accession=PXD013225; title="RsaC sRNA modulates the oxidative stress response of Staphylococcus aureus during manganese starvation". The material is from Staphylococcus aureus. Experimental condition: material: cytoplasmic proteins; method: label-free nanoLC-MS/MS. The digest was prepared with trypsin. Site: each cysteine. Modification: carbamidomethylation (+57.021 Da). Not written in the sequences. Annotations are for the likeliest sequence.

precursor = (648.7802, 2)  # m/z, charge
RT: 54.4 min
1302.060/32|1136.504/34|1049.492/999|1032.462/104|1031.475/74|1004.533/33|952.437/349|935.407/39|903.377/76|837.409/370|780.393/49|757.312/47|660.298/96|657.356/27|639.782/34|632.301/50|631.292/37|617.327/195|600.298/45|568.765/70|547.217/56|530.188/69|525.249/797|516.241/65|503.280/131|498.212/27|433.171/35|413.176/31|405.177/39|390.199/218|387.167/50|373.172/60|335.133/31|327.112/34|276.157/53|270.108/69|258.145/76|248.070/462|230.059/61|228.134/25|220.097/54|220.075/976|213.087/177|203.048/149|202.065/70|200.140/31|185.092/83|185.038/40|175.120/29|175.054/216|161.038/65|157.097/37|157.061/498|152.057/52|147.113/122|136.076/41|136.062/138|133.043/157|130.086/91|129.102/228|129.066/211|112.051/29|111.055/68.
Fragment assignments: 147.11 y1 +K, 276.16 y2 +E, 390.20 y3 +N, 503.28 y4 +I, 617.33 y5 +N, 780.39 y6 +Y, 837.41 y7 +G, 952.44 y8 +D, 1049.49 y9 +P, 525.25 y9^2, 568.77 y10^2 +S, 248.07 b2 +CS, 129.10 y1-H2O, 130.09 y1-NH3, 258.15 y2-H2O, 373.17 y3-NH3, 600.30 y5-NH3, 935.41 y8-NH3, 1031.48 y9-H2O, 1032.46 y9-NH3, 516.24 y9-H2O^2, 230.06 b2-H2O, 327.11 b3-H2O, 133.04 a1, 220.08 a2, 639.78 precursor-H2O^2, 157.10 int SP-CO, 185.09 int SP, 200.14 int NI-CO, 213.09 int PD, 228.13 int NI, 270.11 int PDG, 335.13 int GYN, 433.17 int PDGY, 547.22 int PDGYN, 660.30 int PDGYNI, 136.08 imm(Y)
Peptide: CSPDGYNINEK
Match confidence: 0.99
Modified residues: only the fixed ones | Theoretical neutral mass: 1295.5452 Da | Error: +0.5 ppm | Cleavages seen: 10 of 10 | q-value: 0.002 | Protein: Phosphoglucosamine mutase (glmM, P65704) | Location: 207-217 | Taxon: Staphylococcus aureus | Termini: one end was not made by the enzyme | Residues whose order the peaks leave open: none